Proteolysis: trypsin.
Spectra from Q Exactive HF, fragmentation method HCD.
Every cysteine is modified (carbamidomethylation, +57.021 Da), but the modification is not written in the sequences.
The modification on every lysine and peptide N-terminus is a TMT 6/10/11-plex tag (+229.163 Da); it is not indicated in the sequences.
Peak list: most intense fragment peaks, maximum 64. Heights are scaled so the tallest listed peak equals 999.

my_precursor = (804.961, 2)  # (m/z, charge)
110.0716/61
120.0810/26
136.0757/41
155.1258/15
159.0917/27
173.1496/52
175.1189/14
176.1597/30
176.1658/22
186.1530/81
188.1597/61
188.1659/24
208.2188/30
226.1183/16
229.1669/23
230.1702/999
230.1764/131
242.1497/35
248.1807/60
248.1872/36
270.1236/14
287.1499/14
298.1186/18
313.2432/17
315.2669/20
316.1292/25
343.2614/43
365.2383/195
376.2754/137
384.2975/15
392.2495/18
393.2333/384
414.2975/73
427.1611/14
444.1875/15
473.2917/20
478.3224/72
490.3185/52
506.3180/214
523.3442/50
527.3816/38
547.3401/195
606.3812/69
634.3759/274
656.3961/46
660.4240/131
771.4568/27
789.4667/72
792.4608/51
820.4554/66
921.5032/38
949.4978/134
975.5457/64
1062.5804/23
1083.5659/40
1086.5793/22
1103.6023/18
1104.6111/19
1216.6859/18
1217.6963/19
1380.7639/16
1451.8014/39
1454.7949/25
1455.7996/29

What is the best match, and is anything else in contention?
YLQWEIGNK, probability 99%

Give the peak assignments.
376.2754 [y1]; 490.3185 [y2]; 547.3401 [y3]; 660.4240 [y4]; 789.4667 [y5]; 975.5457 [y6]; 1103.6023 [y7]; 1216.6859 [y8]; 393.2333 [b1]; 506.3180 [b2]; 634.3759 [b3]; 820.4554 [b4]; 949.4978 [b5]; 1062.5804 [b6]; 473.2917 [y2-NH3]; 771.4568 [y5-H2O]; 1086.5793 [y7-NH3]; 365.2383 [a1]; 478.3224 [a2]; 606.3812 [a3]; 792.4608 [a4]; 921.5032 [a5]; 242.1497 [LQ internal]; 298.1186 [WE-H2O internal]; 316.1292 [WE internal]; 444.1875 [QWE internal]; 136.0757 [immonium Y]; 159.0917 [immonium W]; 230.1702 [whole tag]; 1104.6111 [y7 iso1]; 1217.6963 [y8 iso1]

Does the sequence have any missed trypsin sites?
There are none.

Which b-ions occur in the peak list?
b1, b2, b3, b4, b5 and b6.

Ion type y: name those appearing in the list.
y1, y2, y3, y4, y5, y6, y7 and y8.